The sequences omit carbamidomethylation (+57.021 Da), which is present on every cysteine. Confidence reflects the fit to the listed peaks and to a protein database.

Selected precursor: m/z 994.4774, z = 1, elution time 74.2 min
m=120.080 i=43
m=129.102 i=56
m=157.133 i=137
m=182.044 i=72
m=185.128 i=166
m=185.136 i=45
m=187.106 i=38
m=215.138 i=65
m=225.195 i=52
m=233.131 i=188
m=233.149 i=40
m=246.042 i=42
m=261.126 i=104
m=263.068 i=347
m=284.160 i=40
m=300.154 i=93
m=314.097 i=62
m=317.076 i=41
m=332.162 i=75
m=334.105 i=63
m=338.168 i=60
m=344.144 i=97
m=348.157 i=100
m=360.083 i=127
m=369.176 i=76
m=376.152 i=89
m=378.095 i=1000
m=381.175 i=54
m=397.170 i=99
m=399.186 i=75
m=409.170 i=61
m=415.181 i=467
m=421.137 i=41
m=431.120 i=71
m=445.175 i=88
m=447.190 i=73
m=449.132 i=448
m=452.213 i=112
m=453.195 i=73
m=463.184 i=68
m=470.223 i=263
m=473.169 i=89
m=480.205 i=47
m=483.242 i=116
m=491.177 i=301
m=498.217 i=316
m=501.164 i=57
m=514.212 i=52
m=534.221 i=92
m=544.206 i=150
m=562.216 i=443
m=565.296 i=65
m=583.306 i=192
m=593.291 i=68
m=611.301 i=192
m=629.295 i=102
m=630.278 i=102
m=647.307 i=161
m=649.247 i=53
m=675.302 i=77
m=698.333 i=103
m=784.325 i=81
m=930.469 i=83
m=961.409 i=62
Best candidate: ALDDM[Oxidation]ISTL
Conf.: 99%
Modified residues: oxidation on M5
Formula: C41H71N9O17S
Mass error: +1.3 ppm
Explained intensity: 52%
Bond coverage: 6 of 8
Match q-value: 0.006
Source protein: T-complex protein 1 subunit gamma (CCT3, P49368)
Observed mass: 993.470 Da
Order not fixed by the main ion series: A1-L2, T8-L9
Peak annotations: a(2) = 157.133 | b(2) = 185.128 | y(2)-H2O = 215.138 | y(2) = 233.149 | b(3) = 300.154 | int LDD = 344.144 | int M[Oxidation]IS = 348.157 | int DM[Oxidation]I = 376.152 | int DDM[Oxidation] = 378.095 | b(4)-H2O = 397.170 | b(4) = 415.181 | int DM[Oxidation]IS = 463.184 | int LDDM[Oxidation] = 491.177 | b(5)-CH4SO = 498.217 | a(5) = 534.221 | b(5)-H2O = 544.206 | b(5) = 562.216 | b(6)-CH4SO = 611.301 | a(6) = 647.307 | b(6) = 675.302 | b(7)-CH4SO = 698.333 | p-CH4SO = 930.469

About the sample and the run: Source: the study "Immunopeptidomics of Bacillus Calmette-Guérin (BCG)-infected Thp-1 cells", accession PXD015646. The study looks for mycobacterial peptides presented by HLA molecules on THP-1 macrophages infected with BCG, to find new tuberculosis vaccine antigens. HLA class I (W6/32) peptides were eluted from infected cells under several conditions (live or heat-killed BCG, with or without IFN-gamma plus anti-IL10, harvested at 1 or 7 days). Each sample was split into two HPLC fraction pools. Recorded for this sample: organism: Homo sapiens infected with Mycobacterium bovis BCG; strain: THP-1; material: macrophage-like cells (PMA-differentiated); treatment: infection with BCG-GFP; extract: HLA class I-bound peptides (W6/32 immunoprecipitation); fraction: pooled odd HPLC fractions. Which protease was used? None; the peptides were measured undigested. Note that the instrument was Orbitrap Fusion Lumos.